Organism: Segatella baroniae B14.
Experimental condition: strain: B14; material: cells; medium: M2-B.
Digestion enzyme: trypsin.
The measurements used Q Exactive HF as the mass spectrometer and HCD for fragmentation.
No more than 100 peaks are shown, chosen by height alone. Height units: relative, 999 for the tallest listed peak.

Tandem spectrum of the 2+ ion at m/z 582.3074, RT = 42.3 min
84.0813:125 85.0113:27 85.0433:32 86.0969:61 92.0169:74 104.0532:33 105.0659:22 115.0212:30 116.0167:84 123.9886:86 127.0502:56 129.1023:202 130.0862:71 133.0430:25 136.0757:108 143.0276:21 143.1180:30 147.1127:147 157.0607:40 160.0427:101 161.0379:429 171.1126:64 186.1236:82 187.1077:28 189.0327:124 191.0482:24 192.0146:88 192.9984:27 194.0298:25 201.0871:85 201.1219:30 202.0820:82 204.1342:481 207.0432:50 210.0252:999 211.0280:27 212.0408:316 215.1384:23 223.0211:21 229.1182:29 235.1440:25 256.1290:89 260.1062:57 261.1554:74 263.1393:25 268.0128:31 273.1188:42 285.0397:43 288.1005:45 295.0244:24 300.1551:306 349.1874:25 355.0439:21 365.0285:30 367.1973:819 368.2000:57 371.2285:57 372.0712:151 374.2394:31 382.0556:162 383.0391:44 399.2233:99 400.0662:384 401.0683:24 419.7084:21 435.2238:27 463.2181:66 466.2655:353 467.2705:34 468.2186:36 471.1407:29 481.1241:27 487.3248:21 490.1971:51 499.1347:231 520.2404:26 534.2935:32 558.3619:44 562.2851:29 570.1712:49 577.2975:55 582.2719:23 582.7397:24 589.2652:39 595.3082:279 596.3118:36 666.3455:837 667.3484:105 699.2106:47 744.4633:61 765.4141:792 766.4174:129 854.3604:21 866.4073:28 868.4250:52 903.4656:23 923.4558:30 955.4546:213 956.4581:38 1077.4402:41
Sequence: SNAM(+15.99)SVALINK - probable, 90%
Modified residues: oxidation on M4
Molecular formula: C48H86N14O17S
Calculated mass: 1162.6016 Da
Precursor error: -1.2 ppm
Explained intensity: 9%
Bonds covered: 8 of 10
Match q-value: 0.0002
Protein match: Uncharacterized protein (PBR_1494, D8DTR0)
Protein positions: 253-263
Protein's organism: Segatella baroniae
Observed mass: 1162.600 Da
Annotation: 84.0813: Imm-K-NH3, 86.0969: Imm-L/I, 104.0532: Imm-M, 129.1023: y1-H2O, 130.0862: y1-NH3, 147.1127: y1, 202.0820: b2, 261.1554: y2, 273.1188: b3, 374.2394: y3, 487.3248: y4, 558.3619: y5, 744.4633: y7, 903.4656: b9